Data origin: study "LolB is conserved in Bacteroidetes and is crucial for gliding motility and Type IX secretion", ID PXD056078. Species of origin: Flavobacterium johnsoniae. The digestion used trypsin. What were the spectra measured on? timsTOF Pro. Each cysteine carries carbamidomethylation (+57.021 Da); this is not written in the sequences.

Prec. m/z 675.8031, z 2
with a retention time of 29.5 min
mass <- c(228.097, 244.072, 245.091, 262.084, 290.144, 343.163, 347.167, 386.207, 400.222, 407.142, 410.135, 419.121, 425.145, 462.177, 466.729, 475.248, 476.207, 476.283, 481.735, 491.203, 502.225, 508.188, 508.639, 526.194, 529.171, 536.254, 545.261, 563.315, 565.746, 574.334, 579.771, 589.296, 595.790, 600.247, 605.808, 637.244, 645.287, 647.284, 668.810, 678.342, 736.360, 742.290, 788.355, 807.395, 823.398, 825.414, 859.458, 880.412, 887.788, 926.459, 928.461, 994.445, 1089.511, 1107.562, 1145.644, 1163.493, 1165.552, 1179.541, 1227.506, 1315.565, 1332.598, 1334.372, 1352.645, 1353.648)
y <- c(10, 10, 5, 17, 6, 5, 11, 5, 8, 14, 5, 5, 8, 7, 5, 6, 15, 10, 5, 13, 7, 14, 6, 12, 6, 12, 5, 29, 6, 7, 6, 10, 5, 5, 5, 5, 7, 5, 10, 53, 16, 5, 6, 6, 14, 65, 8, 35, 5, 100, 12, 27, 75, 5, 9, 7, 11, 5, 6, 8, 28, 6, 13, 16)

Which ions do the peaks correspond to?
| m/z | ion |
|---|---|
| 476.283 | y(4) |
| 563.315 | y(5) |
| 678.342 | y(6) |
| 825.414 | y(7) |
| 926.459 | y(8) |
| 1089.511 | y(9) |
| 545.261 | y(9)²⁺ |
| 595.790 | y(10)²⁺ |
| 262.084 | b(2) |
| 425.145 | b(3) |
| 526.194 | b(4) |
| 807.395 | y(7)-H2O |
| 536.254 | y(9)-H2O²⁺ |
| 244.072 | b(2)-H2O |
| 407.142 | b(3)-H2O |
| 508.188 | b(4)-H2O |

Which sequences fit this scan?
CTYTFDSTLSR
ID confidence: confident
Competing matches: none

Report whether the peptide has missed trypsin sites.
No missed cleavages.

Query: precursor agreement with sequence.
The m/z should be 675.8034 in theory, so the error is -0.4 ppm.